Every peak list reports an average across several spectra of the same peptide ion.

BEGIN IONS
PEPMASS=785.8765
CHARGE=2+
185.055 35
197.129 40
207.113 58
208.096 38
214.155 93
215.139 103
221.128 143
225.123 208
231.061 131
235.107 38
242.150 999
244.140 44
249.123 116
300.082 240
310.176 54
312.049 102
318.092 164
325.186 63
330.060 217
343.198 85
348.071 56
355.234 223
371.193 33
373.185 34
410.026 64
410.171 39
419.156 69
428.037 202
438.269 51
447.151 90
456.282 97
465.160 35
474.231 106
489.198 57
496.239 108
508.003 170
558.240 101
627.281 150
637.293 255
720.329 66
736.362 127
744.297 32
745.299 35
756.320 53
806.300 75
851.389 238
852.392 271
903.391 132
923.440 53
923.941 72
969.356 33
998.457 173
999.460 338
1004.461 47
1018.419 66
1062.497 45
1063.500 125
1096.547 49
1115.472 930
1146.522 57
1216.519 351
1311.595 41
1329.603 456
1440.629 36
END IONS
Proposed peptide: IQLTPDFEMGEYK 0.99
Formula: C71H107N15O23S
Species: Escherichia coli
Residues whose order the peaks leave open: I1-Q2, G10-E11, Y12-K13
Peak identities:
310.176 y2
496.239 y4
627.281 y5
756.320 y6
903.391 y7
1018.419 y8
1115.472 y9
558.240 y9 2+
1216.519 y10
1329.603 y11
242.150 b2
355.234 b3
456.282 b4
1311.595 y11-H2O
1440.629 y12-NH3
720.329 y12-H2O 2+
225.123 b2-NH3
438.269 b4-H2O
214.155 a2
197.129 internal-LT-H2O
215.139 internal-LT
325.186 internal-QLT-H2O
343.198 internal-QLT
447.151 internal-EMGE
489.198 internal-PDFE

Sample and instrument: Sample species: Escherichia coli. Fragmentation | HCD.